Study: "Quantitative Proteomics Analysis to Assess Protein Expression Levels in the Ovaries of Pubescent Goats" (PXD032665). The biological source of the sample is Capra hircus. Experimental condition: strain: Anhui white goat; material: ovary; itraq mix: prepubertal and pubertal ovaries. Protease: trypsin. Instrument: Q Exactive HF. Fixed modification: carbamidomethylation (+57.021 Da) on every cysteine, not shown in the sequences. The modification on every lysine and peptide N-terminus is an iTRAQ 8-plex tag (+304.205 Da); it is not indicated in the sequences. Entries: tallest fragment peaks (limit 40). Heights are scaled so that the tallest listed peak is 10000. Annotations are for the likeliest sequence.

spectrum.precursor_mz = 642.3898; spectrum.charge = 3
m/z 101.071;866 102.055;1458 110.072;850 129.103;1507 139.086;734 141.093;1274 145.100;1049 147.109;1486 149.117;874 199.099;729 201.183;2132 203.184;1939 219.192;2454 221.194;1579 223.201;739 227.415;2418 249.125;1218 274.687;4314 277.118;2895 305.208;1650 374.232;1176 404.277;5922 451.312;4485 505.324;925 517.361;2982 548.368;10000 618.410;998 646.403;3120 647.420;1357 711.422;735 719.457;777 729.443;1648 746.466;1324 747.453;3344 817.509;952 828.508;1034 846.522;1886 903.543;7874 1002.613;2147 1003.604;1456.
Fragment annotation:
* 451.312 = y1
* 548.368 = y2
* 274.687 = y2++
* 404.277 = b1
* 517.361 = b2
* 646.403 = b3
* 747.453 = b4
* 846.522 = b5
* 903.543 = b6
* 1002.613 = b7
* 729.443 = b4-H2O
* 828.508 = b5-H2O
* 618.410 = a3
* 719.457 = a4
* 277.118 = internal-FE
* 102.055 = imm E
* 305.208 = cleaved tag
Ranking:
- VLETVGVFEVPK, secure
Chemical formula: C76[13C]14H149N19[15N]2O24 | Theoretical neutral mass: 1924.1495 Da | Explained intensity: 66% | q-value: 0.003 | Residues whose order the peaks leave open: F8-V10